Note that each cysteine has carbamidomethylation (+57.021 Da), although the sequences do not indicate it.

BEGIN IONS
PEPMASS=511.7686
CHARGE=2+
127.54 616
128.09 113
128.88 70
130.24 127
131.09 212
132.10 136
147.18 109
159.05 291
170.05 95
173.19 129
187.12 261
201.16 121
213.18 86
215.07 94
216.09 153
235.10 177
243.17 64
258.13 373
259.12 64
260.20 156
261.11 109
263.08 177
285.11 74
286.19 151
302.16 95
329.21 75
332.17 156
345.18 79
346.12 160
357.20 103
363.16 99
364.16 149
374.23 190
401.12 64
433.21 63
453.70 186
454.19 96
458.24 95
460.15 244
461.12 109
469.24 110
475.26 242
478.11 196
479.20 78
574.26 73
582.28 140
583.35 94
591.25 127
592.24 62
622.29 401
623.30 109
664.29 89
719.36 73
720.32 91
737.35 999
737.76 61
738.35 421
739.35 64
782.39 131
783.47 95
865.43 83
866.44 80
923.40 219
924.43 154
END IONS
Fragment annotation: y1 (147.18), imm W (159.05), y2-NH3 (243.17), a2 (258.13), y2 (260.20), b2 (286.19), y3-NH3 (357.20), y3 (374.23), b3 (401.12), y4-NH3 (458.24), y4 (475.26), y5 (622.29), y5 M+1 (623.30), y6-H2O (719.36), y6-NH3 (720.32), y6 (737.35), y7 (923.40), y7 M+1 (924.43)
Potential peptides:
  VWDFTNIK (very strong)
Mods: none
Error: -0.6 ppm
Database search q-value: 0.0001
Protein match: Histidine--tRNA ligase (hisS, Q117Y8)
Protein positions: 236-243
Precursor neutral mass: 1021.523 Da

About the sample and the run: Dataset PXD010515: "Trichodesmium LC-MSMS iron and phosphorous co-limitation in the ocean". Taxonomy: Trichodesmium erythraeum IMS101. Sample conditions: strain: IMS101. The protein sample was treated with trypsin for digestion. Measured on Orbitrap Fusion. MS2 resolution: low (0.5 m/z tolerance).